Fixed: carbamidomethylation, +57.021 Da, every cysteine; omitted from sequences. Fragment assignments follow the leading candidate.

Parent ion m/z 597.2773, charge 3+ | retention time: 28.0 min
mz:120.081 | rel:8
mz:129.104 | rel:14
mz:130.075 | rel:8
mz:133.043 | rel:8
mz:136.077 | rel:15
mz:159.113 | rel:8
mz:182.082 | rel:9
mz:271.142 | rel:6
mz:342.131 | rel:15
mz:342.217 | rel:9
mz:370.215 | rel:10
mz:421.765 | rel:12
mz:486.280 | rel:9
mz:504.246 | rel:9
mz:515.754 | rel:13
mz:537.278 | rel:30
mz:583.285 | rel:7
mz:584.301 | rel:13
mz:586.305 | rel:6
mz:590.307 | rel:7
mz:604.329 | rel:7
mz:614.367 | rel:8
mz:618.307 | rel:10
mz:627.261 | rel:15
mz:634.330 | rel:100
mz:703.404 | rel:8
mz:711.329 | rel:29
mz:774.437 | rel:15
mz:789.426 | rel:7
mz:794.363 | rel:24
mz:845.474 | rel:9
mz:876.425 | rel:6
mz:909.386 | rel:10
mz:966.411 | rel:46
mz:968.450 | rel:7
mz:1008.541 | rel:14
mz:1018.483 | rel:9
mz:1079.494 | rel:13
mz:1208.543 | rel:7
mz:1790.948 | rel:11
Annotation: imm F 120.081 | imm C(cam) 133.043 | PDE internal 342.131 | y4 537.278 | PDEIGD internal 627.261 | y5 634.330 | b8 711.329 | y6 794.363 | y7 909.386 | y8 966.411 | y9 1079.494 | y10 1208.543
Candidates, best first:
#1 AAVGAPDEIGDCPFSQR [99%]
Modifications: only the fixed ones
Chemical formula: C75H116N22O27S
Calculated mass: 1788.8101 Da
Error: -0.0 ppm
Matched intensity: 53%
Backbone bonds with an ion: 7 of 16
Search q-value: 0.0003
Source protein: Glutathione S-transferase DHAR2-like (E6C27_scaffold321G00170, A0A5A7V955)
Residues: 9-25
Measured neutral mass: 1788.810 Da

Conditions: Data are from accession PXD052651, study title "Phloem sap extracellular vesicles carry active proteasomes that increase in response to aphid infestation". The sample originates from Cucumis melo var. momordica. Sample details: material: phloem sap extracellular vesicles. The digest was prepared with trypsin. Acquired on TripleTOF 5600.